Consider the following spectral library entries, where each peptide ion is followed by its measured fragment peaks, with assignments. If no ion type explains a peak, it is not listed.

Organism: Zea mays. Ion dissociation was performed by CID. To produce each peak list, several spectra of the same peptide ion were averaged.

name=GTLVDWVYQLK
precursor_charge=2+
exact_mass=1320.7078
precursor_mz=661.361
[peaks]
254.147 ... 12% = b3-H2O
260.194 ... 11% = y2
272.156 ... 12% = b3
343.226 ... 7% = a4
371.219 ... 9% = b4
388.246 ... 8% = y3
391.198 ... 9% = int(VYQ)
468.236 ... 6% = b5-H2O
486.246 ... 11% = b5
551.310 ... 53% = y4
650.381 ... 42% = y5
654.310 ... 6% = b6-H2O
836.459 ... 65% = y6
951.482 ... 100% = y7
1050.545 ... 50% = y8
1163.626 ... 12% = y9
Confidence: very strong, 99%

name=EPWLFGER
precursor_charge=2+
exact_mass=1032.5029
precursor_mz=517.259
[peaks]
344.148 ... 3% = y3-NH3
361.177 ... 28% = y3
395.164 ... 36% = b3-H2O
395.691 ... 4% = y6-NH3++
413.176 ... 7% = b3
452.729 ... 6% = y7++
491.218 ... 8% = y4-NH3
508.243 ... 100% = y4
526.260 ... 3% = b4
604.303 ... 5% = y5-NH3
621.326 ... 78% = y5
790.375 ... 6% = y6-NH3
807.403 ... 62% = y6
904.454 ... 3% = y7
Confidence: very strong, 99%

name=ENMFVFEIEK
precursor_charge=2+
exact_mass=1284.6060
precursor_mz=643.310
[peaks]
226.078 ... 8% = b2-H2O
244.087 ... 12% = b2
276.150 ... 6% = y2
357.116 ... 17% = b3-H2O
375.127 ... 13% = b3
376.179 ... 7% = int(VFE)
389.233 ... 12% = y3
500.261 ... 6% = y4-H2O
504.182 ... 15% = b4-H2O
505.177 ... 8% = b4-H2O 13C
518.273 ... 21% = y4
519.236 ... 5% = int(FEIE)
522.193 ... 8% = b4
523.249 ... 8% = int(FVFE)
603.251 ... 8% = b5-H2O
634.790 ... 5% = precursor-NH3++
665.341 ... 100% = y5
764.408 ... 100% = y6
911.476 ... 72% = y7
1042.514 ... 31% = y8
Confidence: very strong, 99%